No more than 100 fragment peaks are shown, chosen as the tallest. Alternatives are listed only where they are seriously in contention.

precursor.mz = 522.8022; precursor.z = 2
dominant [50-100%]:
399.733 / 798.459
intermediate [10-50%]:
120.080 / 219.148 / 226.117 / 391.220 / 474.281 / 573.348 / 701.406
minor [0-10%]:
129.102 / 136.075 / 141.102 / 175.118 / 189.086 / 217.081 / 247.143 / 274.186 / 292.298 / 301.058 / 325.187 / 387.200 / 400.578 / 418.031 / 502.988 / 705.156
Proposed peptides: {"FVPQVLWR": "99%"}
PTMs: none; Calculated mass: 1043.5916 Da; Precursor mass error: -1.7 ppm; Organism: Mycolicibacterium smegmatis; Order taken from the database: F1-V2, L6-W7
Assignments:
immonium F	120.08
y1	175.12
a2	219.15
int(PQ)	226.12
b2	247.14
int(VPQ)	325.19
y6-17(2+)	391.22
y6(2+)	399.73
y3	474.28
y4	573.35
y5	701.41
y6	798.46

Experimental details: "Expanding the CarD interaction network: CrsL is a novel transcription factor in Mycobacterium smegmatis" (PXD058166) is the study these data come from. Taxon: Mycolicibacterium smegmatis. The sample: material: cells; genotype: ApeB-FLAG; treatment: anhydrotetracycline induction; dose: 10 ng/mL anhydrotetracycline; time: stationary phase (24 h); medium: Middlebrook 7H9 with 0.2% glycerol and 0.05% Tween 80; extract: anti-FLAG immunoprecipitation eluate. Digestion enzyme: trypsin. The peptide ions were fragmented by HCD; the mass spectrometer was Orbitrap Fusion Lumos.